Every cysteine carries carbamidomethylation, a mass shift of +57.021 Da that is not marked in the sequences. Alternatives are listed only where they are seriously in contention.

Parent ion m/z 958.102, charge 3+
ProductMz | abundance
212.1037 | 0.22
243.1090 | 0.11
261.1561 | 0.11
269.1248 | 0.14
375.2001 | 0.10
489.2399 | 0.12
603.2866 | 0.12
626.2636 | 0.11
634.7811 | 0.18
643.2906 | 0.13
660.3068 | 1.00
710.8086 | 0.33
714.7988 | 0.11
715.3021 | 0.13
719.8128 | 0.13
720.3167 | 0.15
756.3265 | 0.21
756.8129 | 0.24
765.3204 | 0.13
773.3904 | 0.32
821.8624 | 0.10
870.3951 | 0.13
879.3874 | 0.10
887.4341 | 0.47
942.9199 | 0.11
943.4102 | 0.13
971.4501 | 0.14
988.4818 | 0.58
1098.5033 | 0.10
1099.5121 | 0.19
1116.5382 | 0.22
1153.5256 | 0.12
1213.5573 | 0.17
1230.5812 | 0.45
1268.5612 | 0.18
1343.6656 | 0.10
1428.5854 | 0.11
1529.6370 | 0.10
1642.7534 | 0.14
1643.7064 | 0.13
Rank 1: NPGIQVHEDYDCTLNQTNIGNNNNK
ID confidence: 0.99
PTMs: only the fixed ones
Elemental formula: C117H182N38O45S
Calculated mass: 2871.2842 Da
Share of listed intensity explained: 79%
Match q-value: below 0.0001
Taxon: Mus musculus
Residues the ladder does not order: N1-P2, I4-Y10, N24-K25
Peaks accounted for: 212.1037: b2; 243.1090: internal NQ; 261.1561: y2; 269.1248: b3; 375.2001: y3; 489.2399: y4; 603.2866: y5; 626.2636: b11-17^2+; 634.7811: b11^2+; 660.3068: y6; 714.7988: b12^2+; 715.3021: b12^2+ M+1; 756.8129: b13-17^2+; 765.3204: b13^2+; 773.3904: y7; 821.8624: b14^2+; 887.4341: y8; 942.9199: b16^2+; 971.4501: y9-17; 988.4818: y9; 1099.5121: y10-17; 1116.5382: y10; 1153.5256: b10; 1213.5573: y11-17; 1230.5812: y11; 1268.5612: b11; 1343.6656: y12; 1428.5854: b12; 1529.6370: b13

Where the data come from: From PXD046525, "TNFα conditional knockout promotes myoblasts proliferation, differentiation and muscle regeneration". The sample was prepared from Mus musculus. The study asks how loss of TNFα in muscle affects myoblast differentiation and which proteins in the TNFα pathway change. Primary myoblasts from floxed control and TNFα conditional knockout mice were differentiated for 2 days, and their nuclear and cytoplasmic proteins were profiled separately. Digestion of the proteins employed trypsin. Fragmentation: HCD; instrument: Orbitrap Exploris 480.